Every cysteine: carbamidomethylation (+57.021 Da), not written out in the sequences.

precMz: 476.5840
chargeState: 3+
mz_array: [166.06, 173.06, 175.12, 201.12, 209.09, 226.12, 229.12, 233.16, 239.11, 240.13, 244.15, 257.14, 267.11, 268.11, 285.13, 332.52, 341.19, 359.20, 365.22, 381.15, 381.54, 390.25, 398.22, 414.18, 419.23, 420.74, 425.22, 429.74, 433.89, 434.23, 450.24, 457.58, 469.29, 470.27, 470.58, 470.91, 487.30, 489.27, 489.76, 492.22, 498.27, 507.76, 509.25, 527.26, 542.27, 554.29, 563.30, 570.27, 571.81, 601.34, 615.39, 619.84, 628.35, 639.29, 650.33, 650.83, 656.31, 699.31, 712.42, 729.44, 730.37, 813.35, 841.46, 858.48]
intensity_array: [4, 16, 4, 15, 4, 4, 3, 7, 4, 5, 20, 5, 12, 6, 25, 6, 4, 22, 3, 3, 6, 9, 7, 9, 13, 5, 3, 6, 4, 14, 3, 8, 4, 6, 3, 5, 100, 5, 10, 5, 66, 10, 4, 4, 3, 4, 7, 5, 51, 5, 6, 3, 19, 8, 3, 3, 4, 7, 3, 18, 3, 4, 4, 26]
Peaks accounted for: y3 390.25 | y4 487.30 | y4^2 244.15 | y5 615.39 | y6 729.44 | y6^2 365.22 | y7 858.48 | y7^2 429.74 | y8^2 498.27 | y9^2 571.81 | y9^3 381.54 | y10^2 628.35 | y10^3 419.23 | y11^3 457.58 | b2 173.06 | b5 570.27 | b6 699.31 | b7 813.35 | y4-H2O 469.29 | y4-NH3 470.27 | y7-NH3 841.46 | y7-H2O^2 420.74 | y8-H2O^2 489.27 | y8-NH3^2 489.76 | y9-NH3^2 563.30 | y10-NH3^2 619.84 | a5 542.27 | parent-H2O^3 470.58 | parent-NH3^3 470.91 | internal DL-CO 201.12 | internal DL 229.12 | internal HE-CO 239.11 | internal FH-CO 257.14 | internal HE 267.11 | internal FH 285.13 | internal PSR 341.19 | internal HEN 381.15 | internal LFH 398.22 | internal FHE 414.18 | internal HENK 509.25 | internal LFHE 527.26
Interpretation: GDLFHENKPSRK - very strong
Elemental formula: C62H98N20O19 | Calculated monoisotopic mass: 1426.7317 Da | Backbone bonds with an ion: 9 of 11 | Taxon: Homo sapiens | Residues the ladder does not order: S10-K12

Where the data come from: Sample: Homo sapiens. Sample conditions: material: purified recombinant MRN complex with ATM and DNA; strain: Expi293F (expression host); treatment: BS3 crosslinking with 80 bp dsDNA, ATP and ATM; extract: in-gel trypsin digest. Proteins were subjected to digestion with trypsin. These spectra were measured on Orbitrap Exploris 480. Where isotope peaks gave a fragment's charge, it was converted to its singly charged m/z.